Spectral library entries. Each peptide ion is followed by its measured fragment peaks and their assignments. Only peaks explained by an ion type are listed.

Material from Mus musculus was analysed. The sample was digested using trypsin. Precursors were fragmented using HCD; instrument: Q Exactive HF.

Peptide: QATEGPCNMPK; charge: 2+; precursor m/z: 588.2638
101.0712	26	a1
102.0553	29	Imm-E
104.0534	12	Imm-M
127.0865	4	internal-GP-CO
129.1023	47	y1-H2O
130.0865	23	y1-NH3
147.1129	47	y1
155.0814	28	internal-GP
172.1081	34	a2
182.0923	28	b2-H2O
183.0769	20	b2-NH3
187.0704	5	internal-EG
200.1033	25	b2
203.1024	14	internal-TE-CO
213.0873	9	internal-TE-H2O
226.1547	16	y2-H2O
231.0970	16	internal-TE
244.1657	76	y2
283.1408	8	b3-H2O
284.1232	19	b3-NH3
288.1196	5	y5-NH3^2
301.1516	4	b3
315.1136	5	internal-PCN
345.1604	9	y6^2
375.2093	12	y3
412.1838	13	b4-H2O
446.1526	5	internal-PCNM
469.2042	4	b5-H2O
489.2519	9	y4
579.2494	63	precursor-H2O^2
592.2606	7	y5
689.3103	41	y6
729.3043	8	y7-NH3
746.3317	100	y7
783.3124	21	b8-H2O
857.3739	13	y8-H2O
858.3622	5	y8-NH3
875.3734	23	y8
914.3510	25	b9-H2O
976.4234	53	y9
1047.4691	11	y10
Estimated confidence: near certain

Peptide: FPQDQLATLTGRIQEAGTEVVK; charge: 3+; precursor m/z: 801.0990
101.0714	21	Imm-Q
102.0554	11	Imm-E
120.0811	36	Imm-F
129.1025	29	y1-H2O
130.0865	24	y1-NH3
147.1130	45	y1
198.1233	3	internal-PQ-CO
215.1393	6	internal-TL
217.1334	28	a2
226.1189	19	internal-PQ
244.0929	8	internal-QD
245.1288	17	b2
246.1812	24	y2
341.1447	19	internal-PQD
345.2502	8	y3
373.1880	8	b3
469.2014	8	internal-PQDQ
488.2135	14	b4
616.2699	8	b5
643.8593	6	y12^2
644.3654	6	y12^2 isotope
694.3842	14	y13^2
701.3654	5	a6
703.3986	6	y7
729.3652	6	b6
750.9209	14	y14^2
752.0749	100	y21^3
795.0894	5	precursor-H2O^3
795.4252	13	precursor-NH3^3
832.4432	7	y8
836.9643	52	y16^2
885.4572	5	b16^2
893.5080	34	y17^2
949.0267	5	y18-NH3^2
955.4885	10	b18-H2O^2
957.5384	25	y18^2
960.5032	5	y9
964.4946	11	b18^2
1006.5352	6	y19-NH3^2
1015.0505	56	y19^2
1020.0222	5	b19-H2O^2
1029.0229	9	b19^2
1029.5249	13	b19^2 isotope
1070.5709	14	y20-NH3^2
1078.5543	6	b20^2
1079.0784	37	y20^2
1127.6022	9	y21^2
Estimated confidence: near certain

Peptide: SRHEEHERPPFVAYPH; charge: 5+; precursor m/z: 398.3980
102.0556	17	Imm-E
110.0716	42	Imm-H
120.0810	100	Imm-F
136.0757	43	Imm-Y
156.0768	58	y1
235.1198	35	y2-H2O
253.1293	75	y2
267.1095	10	internal-HE
354.5007	15	b8^3
386.8519	85	b9^3
388.6758	5	b6^2
416.1931	8	y3
419.2031	31	b10^3
468.2246	27	b11^3
487.2279	15	y4
501.2484	8	b12^3
510.2440	7	b4
531.2471	10	b8^2
639.2866	5	b5
701.8349	32	b11^2
751.3713	9	b12^2
Estimated confidence: near certain